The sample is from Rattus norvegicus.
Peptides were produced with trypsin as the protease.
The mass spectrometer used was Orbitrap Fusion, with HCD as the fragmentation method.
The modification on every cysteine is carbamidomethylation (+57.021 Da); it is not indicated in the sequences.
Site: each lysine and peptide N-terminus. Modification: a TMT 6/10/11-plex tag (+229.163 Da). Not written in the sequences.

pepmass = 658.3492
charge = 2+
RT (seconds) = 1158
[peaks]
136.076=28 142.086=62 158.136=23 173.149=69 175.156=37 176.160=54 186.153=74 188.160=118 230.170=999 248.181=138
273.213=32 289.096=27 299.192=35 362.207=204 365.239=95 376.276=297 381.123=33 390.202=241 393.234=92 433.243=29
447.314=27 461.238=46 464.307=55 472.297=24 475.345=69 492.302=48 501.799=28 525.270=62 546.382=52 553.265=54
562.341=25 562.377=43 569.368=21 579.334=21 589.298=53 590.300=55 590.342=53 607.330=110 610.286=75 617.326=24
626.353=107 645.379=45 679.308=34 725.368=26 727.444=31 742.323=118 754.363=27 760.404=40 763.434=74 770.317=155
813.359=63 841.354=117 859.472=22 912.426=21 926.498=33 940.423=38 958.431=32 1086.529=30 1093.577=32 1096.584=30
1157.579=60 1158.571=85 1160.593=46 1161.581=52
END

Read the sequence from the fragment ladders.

With m/z 658.3492 and charge 2+, the precursor has a neutral mass of 1314.684 Da.

Start at 19.018 (water plus a proton) and follow the y series from the C-terminus:
y1 376.276: +357.258 = K(+229.16)
y2 475.345: +99.069 = V
y3 546.382: +71.037 = A
y5 763.434: +217.052 = perhaps C(+57.02) + G (order unknown)
y6 926.498: +163.064 = Y
The last y ion falls 389.19 short of MH+, which corresponds to C(+57.02) with the terminal +229.16

b ions read from the N-terminal end; the starting point is a proton (1.007):
b1 390.202: +389.195 = C(+57.02) with the terminal +229.16
b2 553.265: +163.063 = Y
b3 610.286: +57.021 = G
b4 770.317: +160.031 = C(+57.02)
b5 841.354: +71.037 = A
b6 940.423: +99.069 = V
Final b -> MH+ less water: 357.26 = K(+229.16)

Peptide match CYGCAVK; calc. mass 1314.683 Da.

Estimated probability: 0.99
Fragment assignments:
- 136.076: immonium Y
- 230.170: cleaved tag
- 289.096: internal-GCA
- 362.207: a1
- 376.276: y1
- 381.123: internal-YGC
- 390.202: b1
- 475.345: y2
- 525.270: a2
- 546.382: y3
- 553.265: b2
- 610.286: b3
- 742.323: a4
- 763.434: y5
- 770.317: b4
- 813.359: a5
- 841.354: b5
- 912.426: a6
- 926.498: y6
- 940.423: b6